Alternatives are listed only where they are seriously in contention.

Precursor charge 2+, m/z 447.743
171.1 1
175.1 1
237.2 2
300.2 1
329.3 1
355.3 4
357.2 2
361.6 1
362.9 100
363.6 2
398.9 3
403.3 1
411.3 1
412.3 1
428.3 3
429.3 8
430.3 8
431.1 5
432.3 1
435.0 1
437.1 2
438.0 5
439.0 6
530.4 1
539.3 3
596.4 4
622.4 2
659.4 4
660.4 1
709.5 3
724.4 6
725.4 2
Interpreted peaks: 439.0 = parent-H2O++
Best candidate: GEPGKPGPR (90%)
Mods: none
Formula: C38H63N13O12
Protein: Collagen alpha-1(IV) chain (COL4A1, P02462)
Location: 278-286
Stretches of unproven order: G1-R9

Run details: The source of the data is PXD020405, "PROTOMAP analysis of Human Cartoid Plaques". organism=Homo sapiens. Experimental condition: material: carotid atherosclerotic plaque tissue; clinical group: carotid atherosclerosis; method: SDS-PAGE in-gel tryptic digest, label-free LC-MS/MS; fraction: gel band 2. The digest was prepared with trypsin. Spectra were acquired by CID fragmentation. The fragment scans are low resolution (about ±0.5 m/z).